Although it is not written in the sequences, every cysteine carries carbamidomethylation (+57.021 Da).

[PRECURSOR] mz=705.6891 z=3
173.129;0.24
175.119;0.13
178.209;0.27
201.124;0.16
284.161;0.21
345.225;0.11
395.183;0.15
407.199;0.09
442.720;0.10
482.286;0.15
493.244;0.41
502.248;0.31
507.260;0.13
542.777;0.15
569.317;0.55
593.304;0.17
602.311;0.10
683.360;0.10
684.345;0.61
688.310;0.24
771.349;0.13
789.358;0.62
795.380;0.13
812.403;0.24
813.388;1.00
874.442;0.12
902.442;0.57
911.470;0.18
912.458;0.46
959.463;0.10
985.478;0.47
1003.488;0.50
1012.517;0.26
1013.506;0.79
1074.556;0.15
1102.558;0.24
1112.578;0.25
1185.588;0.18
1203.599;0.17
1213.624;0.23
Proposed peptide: MRPSTDTITVTVEN(deam)SHGLR, 0.98
Modified residues: deamidation on N14 | Formula: C87H147N27O32S | Calculated monoisotopic mass: 2114.0426 Da | Precursor mass error: +1.3 ppm | Measured neutral mass: 2114.045 Da | Residues whose order the peaks leave open: M1-D6, G17-L18
Fragment annotation: 813.39: y7 | 1013.51: y9 | 789.36: b7 | 684.35: y6 | 902.44: b8 | 569.32: y5 | 1003.49: b9 | 985.48: b9-H2O | 912.46: y8 | 493.24: b9-H2O^2 | 502.25: b9^2 | 1112.58: y10 | 688.31: b6 | 173.13: internal TV-CO | 1102.56: b10 | 1213.62: y11 | 1185.59: b11-H2O | 593.30: b11-H2O^2 | 1203.60: b11 | 201.12: internal TV | 542.78: b10-H2O^2 | 482.29: y4 | 395.18: b7^2 | 175.12: y1 | 771.35: b7-H2O | 795.38: y7-H2O | 507.26: y9^2 | 874.44: a8 | 345.23: y3 | 602.31: b11^2 | 442.72: b8-H2O^2 | 407.20: y7^2

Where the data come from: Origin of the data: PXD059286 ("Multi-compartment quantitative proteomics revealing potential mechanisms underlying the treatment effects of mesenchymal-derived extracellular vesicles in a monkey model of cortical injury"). The material is from Macaca mulatta. Sample details: material: depleted plasma; health: cortical injury of primary motor cortex; time: 14 days after injury (before second infusion). enzyme=trypsin. Acquisition details: instrument Orbitrap Fusion Lumos, fragmentation HCD.